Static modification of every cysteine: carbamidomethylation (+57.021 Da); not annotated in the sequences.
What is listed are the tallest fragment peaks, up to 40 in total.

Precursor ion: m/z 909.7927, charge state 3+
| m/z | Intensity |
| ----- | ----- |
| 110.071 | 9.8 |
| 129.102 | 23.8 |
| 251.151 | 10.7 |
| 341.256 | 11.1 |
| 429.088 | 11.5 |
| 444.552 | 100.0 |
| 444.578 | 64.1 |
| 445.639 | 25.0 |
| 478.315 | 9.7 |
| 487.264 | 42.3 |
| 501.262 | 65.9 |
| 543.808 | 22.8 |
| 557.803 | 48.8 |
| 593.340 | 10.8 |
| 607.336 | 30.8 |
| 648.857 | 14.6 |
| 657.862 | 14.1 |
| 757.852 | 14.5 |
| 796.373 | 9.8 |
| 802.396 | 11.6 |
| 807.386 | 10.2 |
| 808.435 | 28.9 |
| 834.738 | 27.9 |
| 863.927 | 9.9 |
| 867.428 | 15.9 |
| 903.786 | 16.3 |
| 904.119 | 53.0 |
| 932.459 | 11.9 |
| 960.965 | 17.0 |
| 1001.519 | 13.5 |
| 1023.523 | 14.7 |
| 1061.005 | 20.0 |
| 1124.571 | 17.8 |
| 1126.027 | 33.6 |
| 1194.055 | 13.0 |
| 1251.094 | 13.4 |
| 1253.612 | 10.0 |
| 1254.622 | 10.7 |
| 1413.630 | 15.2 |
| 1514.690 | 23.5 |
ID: KVLHEAEGHIVTCETNTGEVYRGK (very strong, 99%)
Theoretical neutral mass: 2726.3446 Da
Matched intensity: 60%
Backbone bonds with an ion: 13 of 23
Species: Homo sapiens
Observed mass: 2726.356 Da
Identified fragments: Imm-H 110.071, y1-H2O 129.102, int(LH) 251.151, b3 341.256, b4 478.315, b9^2 501.262, b10^2 557.803, b11^2 607.336, b12-H2O^2 648.857, b12^2 657.862, y13^2 757.852, y21^3 796.373, b14^2 802.396, y14^2 807.386, y7 808.435, y15^2 863.927, prec-H2O^3 903.786, prec-NH3^3 904.119, y16^2 932.459, y17^2 960.965, b9 1001.519, y9 1023.523, y19^2 1061.005, y10 1124.571, y21^2 1194.055, y11 1253.612, y11 13C 1254.622, y12 1413.630, y13 1514.690

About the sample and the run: The sample originates from Homo sapiens. Experimental condition: clinical group: histologically normal; time: fetal; material: ovary; extract: basic reversed-phase peptide fractionation; method: basic reversed-phase fractionation, LTQ Orbitrap Velos; fraction: 14. How were the ions fragmented? By HCD.